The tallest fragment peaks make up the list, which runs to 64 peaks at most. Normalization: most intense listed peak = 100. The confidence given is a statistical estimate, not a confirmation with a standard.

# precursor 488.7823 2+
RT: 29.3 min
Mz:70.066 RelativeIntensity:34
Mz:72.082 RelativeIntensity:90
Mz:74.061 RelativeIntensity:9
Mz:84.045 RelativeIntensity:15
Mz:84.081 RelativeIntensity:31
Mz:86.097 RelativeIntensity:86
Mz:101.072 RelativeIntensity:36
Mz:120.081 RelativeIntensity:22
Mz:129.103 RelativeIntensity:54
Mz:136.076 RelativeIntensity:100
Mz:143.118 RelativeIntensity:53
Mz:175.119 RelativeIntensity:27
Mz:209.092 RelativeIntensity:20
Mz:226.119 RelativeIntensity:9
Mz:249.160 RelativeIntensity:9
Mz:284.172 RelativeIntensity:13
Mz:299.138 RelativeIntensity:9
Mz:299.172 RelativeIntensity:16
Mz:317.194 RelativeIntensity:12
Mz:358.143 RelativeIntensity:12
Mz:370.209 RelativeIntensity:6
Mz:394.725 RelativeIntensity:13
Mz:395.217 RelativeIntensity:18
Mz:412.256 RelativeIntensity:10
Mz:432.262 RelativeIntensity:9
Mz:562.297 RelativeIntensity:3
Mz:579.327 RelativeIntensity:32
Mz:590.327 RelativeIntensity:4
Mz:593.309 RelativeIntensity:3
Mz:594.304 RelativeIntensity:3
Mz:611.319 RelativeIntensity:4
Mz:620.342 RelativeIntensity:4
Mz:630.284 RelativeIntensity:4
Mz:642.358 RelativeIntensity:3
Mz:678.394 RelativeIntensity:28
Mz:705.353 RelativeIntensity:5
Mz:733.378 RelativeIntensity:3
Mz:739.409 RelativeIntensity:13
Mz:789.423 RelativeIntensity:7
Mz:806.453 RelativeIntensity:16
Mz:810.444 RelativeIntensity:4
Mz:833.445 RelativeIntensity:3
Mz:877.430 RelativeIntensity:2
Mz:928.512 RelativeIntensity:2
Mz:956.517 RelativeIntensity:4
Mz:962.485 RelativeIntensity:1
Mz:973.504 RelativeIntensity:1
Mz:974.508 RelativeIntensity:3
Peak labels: 175.119 (y1) | 432.262 (y3) | 579.327 (y4) | 678.394 (y5) | 806.453 (y6) | 299.172 (b3) | 562.297 (y4-NH3) | 789.423 (y6-NH3) | 394.725 (y6-H2O^2) | 395.217 (y6-NH3^2) | 143.118 (a2) | 72.082 (immonium V) | 84.045 (immonium E-H2O) | 84.081 (immonium K-NH3) | 86.097 (immonium L/I) | 101.072 (immonium Q) | 120.081 (immonium F)
Hits:
1) GLQVFKER, 0.99
Mods: none
Precursor error: -0.1 ppm
Matched intensity: 58%
Measured neutral mass: 975.550 Da
Order taken from the database: G1-L2, K6-E7

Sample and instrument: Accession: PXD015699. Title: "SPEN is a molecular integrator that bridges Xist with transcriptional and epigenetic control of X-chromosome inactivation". In terms of species, the sample is from Mus musculus. Sample details: material: nuclear extract; extract: GFP-trap immunoprecipitate. The digestion used trypsin. MS/MS on Q Exactive HF-X, fragmentation by HCD.